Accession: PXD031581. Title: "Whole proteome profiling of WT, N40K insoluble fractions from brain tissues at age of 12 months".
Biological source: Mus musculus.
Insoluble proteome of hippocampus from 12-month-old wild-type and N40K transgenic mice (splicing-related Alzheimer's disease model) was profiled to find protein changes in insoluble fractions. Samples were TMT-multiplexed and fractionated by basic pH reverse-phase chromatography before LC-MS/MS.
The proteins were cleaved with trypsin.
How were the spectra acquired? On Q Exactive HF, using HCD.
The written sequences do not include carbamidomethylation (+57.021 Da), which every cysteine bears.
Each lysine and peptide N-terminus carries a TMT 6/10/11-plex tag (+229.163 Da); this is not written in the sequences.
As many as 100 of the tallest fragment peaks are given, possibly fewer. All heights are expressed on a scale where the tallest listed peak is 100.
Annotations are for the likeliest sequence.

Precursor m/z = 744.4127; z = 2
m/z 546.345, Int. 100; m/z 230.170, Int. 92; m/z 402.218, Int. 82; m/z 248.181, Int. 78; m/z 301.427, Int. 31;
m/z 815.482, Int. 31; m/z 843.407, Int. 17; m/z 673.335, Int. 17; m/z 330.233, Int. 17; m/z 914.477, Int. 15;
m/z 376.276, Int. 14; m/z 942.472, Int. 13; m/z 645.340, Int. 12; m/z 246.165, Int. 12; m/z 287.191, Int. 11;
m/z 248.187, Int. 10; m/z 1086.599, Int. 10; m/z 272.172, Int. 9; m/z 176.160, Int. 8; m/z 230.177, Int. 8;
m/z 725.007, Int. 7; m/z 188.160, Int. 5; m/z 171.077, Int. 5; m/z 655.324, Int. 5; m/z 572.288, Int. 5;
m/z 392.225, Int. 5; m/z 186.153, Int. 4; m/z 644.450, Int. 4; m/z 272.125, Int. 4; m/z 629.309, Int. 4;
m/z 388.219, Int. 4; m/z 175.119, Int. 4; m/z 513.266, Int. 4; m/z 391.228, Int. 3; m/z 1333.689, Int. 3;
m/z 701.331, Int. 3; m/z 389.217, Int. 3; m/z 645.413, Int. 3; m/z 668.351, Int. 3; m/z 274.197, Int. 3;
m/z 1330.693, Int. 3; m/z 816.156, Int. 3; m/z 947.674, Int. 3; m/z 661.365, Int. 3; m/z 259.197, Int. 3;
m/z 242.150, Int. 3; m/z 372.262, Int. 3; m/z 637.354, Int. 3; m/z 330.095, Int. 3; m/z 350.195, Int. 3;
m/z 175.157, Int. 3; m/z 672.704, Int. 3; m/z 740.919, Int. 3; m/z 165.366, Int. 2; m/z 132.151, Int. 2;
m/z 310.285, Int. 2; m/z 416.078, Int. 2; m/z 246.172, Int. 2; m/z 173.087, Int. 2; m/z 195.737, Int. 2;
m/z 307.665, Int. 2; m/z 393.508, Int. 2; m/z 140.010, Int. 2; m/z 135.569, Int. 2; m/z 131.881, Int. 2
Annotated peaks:
m/z 171.077: int P[Oxidation]G
m/z 230.170: whole tag
m/z 259.197: a1
m/z 272.125: int P[Oxidation]GT
m/z 287.191: b1
m/z 376.276: y1
m/z 402.218: b2
m/z 546.345: y3
m/z 572.288: b4
m/z 645.340: a5
m/z 645.413: y4
m/z 655.324: b5-H2O
m/z 673.335: b5
m/z 815.482: y6
m/z 843.407: b7
m/z 914.477: a8
m/z 942.472: b8
m/z 1086.599: y9
Possible peptides:
1. GDP[Oxidation]GTP[Oxidation]GVP[Oxidation]GK (75%)
Neutral mass: 1486.811 Da